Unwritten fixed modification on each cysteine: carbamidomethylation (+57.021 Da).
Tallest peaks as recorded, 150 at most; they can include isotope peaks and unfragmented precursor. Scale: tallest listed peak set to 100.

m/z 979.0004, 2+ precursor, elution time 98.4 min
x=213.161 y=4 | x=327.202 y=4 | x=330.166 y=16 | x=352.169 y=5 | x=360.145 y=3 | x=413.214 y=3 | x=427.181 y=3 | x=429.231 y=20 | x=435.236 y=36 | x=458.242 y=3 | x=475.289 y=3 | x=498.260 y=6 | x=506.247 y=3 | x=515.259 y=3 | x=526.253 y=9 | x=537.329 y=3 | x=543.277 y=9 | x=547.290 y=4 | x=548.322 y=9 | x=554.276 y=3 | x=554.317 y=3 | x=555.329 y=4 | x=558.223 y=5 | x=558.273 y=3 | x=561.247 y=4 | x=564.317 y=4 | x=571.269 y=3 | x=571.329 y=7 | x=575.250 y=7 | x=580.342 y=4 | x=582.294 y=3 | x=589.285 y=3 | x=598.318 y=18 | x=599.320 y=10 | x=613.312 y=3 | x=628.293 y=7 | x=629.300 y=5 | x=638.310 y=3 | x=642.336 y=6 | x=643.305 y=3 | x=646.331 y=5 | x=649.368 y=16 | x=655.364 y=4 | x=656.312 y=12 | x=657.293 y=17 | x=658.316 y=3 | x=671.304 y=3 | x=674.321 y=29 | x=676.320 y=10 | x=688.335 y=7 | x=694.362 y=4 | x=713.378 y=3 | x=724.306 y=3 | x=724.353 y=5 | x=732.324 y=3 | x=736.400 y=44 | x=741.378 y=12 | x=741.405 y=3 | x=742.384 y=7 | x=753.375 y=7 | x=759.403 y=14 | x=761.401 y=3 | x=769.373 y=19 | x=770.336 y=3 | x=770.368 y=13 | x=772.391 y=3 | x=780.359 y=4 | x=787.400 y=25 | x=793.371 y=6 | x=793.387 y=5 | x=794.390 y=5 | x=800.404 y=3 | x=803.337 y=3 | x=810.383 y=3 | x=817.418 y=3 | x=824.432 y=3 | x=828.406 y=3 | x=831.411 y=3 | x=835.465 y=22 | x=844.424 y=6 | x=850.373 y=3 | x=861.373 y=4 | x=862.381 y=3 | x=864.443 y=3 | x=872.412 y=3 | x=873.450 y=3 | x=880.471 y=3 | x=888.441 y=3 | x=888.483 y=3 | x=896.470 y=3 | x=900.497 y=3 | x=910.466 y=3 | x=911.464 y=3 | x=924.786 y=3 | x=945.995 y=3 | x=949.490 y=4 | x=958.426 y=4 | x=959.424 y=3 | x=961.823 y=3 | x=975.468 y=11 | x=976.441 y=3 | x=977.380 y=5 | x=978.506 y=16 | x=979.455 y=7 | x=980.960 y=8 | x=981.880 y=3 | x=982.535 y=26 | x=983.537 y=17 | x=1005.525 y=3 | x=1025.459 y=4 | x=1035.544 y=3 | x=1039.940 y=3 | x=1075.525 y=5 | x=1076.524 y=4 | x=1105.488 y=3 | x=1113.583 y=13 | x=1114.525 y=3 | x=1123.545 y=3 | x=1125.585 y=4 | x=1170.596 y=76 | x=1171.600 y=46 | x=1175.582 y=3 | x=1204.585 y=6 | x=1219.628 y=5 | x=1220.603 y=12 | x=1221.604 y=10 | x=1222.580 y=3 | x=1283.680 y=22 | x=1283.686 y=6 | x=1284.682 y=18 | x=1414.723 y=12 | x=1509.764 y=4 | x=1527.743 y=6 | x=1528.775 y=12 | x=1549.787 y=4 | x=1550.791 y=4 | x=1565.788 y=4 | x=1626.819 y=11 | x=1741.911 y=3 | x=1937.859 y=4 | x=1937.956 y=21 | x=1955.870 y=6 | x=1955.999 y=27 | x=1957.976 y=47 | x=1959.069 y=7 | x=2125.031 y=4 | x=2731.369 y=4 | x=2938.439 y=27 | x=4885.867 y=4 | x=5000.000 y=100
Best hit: SELVNMIGMFVSTLPYR
Posterior probability: 99%
Theoretical neutral mass: 1955.9849 Da; Precursor mass error: +0.7 ppm
Ion assignments:
- 435.236: y3 +PYR
- 548.322: y4 +L
- 649.368: y5 +T
- 736.400: y6 +S
- 835.465: y7 +V
- 982.535: y8 +F
- 1113.583: y9 +M
- 1170.596: y10 +G
- 1283.680: y11 +I
- 642.336: y11^2+
- 1414.723: y12 +M
- 1528.775: y13 +N
- 330.166: b3 +SEL
- 429.231: b4 +V
- 543.277: b5 +N
- 674.321: b6 +M
- 787.400: b7 +I
- 844.424: b8 +G
- 975.468: b9 +M
- 526.253: b5-NH3
- 656.312: b6-H2O
- 657.293: b6-NH3
- 958.426: b9-NH3
- 1204.585: b11-NH3
- 759.403: a7
- 213.161: int(LV)
- 327.202: int(LVN)
- 458.242: int(LVNM)
- 959.424: b9-NH3 13C
- 983.537: y8 13C
- 1171.600: y10 13C
- 1284.682: y11 13C

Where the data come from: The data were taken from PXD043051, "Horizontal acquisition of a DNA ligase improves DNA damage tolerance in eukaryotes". This one is from Adineta vaga. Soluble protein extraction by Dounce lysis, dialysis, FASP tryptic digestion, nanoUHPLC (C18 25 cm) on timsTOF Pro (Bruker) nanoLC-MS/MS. Proteolysis was carried out with trypsin. Instrument = timsTOF Pro.